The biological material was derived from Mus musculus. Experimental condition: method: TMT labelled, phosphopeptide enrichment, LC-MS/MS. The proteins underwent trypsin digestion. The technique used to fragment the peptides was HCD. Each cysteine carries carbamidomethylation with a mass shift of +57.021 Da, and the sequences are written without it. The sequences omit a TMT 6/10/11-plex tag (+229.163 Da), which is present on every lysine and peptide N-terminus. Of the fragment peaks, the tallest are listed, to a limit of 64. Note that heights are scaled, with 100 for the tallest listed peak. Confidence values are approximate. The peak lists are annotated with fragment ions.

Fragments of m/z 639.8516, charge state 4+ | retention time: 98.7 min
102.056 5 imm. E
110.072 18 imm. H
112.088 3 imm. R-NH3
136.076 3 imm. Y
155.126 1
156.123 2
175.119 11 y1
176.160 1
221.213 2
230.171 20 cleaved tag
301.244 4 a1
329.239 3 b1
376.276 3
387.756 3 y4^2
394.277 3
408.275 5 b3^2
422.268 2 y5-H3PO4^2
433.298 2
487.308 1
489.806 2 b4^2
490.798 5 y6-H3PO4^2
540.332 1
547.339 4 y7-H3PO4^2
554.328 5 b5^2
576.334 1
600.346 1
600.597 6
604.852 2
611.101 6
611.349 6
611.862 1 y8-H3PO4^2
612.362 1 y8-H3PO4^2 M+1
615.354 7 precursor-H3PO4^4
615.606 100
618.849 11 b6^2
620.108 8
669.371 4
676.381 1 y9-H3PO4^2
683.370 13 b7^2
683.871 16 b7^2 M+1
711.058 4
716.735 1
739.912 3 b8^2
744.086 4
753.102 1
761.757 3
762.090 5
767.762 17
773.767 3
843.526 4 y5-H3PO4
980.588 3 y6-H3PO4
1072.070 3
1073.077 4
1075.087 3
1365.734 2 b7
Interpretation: VKEYEEEIHS[Phospho]LKER - high
Formula: C102[13C]12H186N24[15N]3O36P; Theoretical neutral mass: 2555.3605 Da; Mass error: +6.6 ppm; Backbone bonds with an ion: 9 of 13; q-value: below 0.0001; Protein: Ras/Rap GTPase-activating protein SynGAP (Syngap1, F6SEU4); Protein positions: 1192-1205